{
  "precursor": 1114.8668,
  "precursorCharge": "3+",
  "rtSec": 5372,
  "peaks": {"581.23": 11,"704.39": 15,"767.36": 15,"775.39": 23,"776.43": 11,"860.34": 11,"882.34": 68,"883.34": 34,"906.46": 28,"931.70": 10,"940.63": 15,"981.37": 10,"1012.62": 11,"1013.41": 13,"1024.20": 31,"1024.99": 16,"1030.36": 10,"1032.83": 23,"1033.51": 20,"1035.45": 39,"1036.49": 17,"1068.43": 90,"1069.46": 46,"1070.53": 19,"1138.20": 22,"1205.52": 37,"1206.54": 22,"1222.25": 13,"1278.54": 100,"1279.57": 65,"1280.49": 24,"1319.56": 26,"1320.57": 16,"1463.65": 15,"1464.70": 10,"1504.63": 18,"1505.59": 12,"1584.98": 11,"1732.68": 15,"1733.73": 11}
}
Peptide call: [TMTpro]-EAQAAMEGLNGQDLM[Oxidation]GQPISVDWC[Carbamidomethyl]FVR
Confidence in the match: 99%
Next best: nothing close
Modified residues: a TMTpro tag on the N-terminus, oxidation on M15 and carbamidomethylation on C24; Precursor mass error: -0.5 ppm; Explained intensity: 83%; From protein: RNA-binding protein 8A (RBM8A, Q9Y5S9); Residues: 126-152; Taxon: Homo sapiens; Measured neutral mass: 3341.579 Da; Residues the ladder does not order: E1-A4, G8-L9, G11-Q12, D13-L14, G16-Q17, P18-I19, C24-V26
Labelled peaks: 1278.54 = y10, 1068.43 = y8, 882.34 = y6, 1279.57 = y10 iso1, 1035.45 = b7, 1205.52 = b9, 883.34 = y6 iso1, 1024.20 = b17-H2O^2+, 906.46 = b6, 1319.56 = b10, 1032.83 = b17^2+, 775.39 = b5, 1138.20 = b19^2+, 1206.54 = b9 iso1, 1504.63 = b12, 1036.49 = b7 iso1, 1320.57 = b10 iso1, 704.39 = b4, 940.63 = b15^2+, 767.36 = y5, 1463.65 = y12, 1732.68 = b14, 1222.25 = b21-H2O^2+, 1505.59 = b12 iso1, 1584.98 = b26^2+, 1733.73 = b14 iso1, 581.23 = y4, 776.43 = b5 iso1, 1012.62 = y17^2+, 981.37 = y7, 1464.70 = y12 iso1

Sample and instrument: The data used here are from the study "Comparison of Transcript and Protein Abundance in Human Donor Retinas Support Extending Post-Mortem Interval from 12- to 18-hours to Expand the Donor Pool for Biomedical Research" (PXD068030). Sample: Homo sapiens. Recorded for this sample: material: retina (macular punch inferior to fovea); mixed in multiplex: post-mortem interval 12 h and 18 h, 7 donors; fraction: high pH fraction 25% acetonitrile. The protease here was trypsin. For these measurements the instrument was Orbitrap Eclipse and fragmentation was done by CID. Fragment tolerance: 0.5 m/z.